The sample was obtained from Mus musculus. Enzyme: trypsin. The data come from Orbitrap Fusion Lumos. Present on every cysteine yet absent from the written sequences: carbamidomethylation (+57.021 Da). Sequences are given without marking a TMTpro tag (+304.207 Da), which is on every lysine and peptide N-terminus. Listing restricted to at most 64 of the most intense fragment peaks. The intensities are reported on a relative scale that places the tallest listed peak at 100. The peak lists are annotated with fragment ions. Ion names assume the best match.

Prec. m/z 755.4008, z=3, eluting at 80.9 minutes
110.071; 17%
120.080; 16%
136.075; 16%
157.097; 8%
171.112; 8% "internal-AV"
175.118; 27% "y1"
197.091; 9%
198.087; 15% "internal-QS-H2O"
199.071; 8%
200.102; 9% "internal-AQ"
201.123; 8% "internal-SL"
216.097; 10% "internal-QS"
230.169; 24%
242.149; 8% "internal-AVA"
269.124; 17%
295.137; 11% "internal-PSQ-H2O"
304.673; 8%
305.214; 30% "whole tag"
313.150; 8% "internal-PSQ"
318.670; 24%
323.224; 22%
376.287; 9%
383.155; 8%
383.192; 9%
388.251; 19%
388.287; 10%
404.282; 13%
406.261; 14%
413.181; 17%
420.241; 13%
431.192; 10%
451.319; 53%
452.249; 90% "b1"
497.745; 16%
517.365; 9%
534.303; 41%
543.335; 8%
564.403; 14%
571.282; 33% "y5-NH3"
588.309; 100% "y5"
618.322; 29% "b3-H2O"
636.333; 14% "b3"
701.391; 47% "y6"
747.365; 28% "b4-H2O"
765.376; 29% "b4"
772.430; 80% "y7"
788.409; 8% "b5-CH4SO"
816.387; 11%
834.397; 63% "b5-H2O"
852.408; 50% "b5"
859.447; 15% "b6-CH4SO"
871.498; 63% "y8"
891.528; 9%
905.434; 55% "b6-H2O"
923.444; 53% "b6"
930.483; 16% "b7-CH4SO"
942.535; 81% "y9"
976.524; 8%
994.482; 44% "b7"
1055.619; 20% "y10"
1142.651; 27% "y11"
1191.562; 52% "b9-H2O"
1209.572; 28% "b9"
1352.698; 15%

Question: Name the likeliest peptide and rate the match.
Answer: M[Oxidation]PSESAAQSLAVALPSQTR 99%

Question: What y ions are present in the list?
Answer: y1, y5, y6, y7, y8, y9, y10 and y11.

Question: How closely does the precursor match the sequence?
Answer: Calculated m/z: 755.4007; error: +0.1 ppm.

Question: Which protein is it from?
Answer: Pleiotropic regulator 1 (Plrg1, Q922V4), residues 117 to 135.

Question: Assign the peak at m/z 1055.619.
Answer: That's y10 at m/z 1055.619, in other words the last 10 residues (LAVALPSQTR), charge 1+.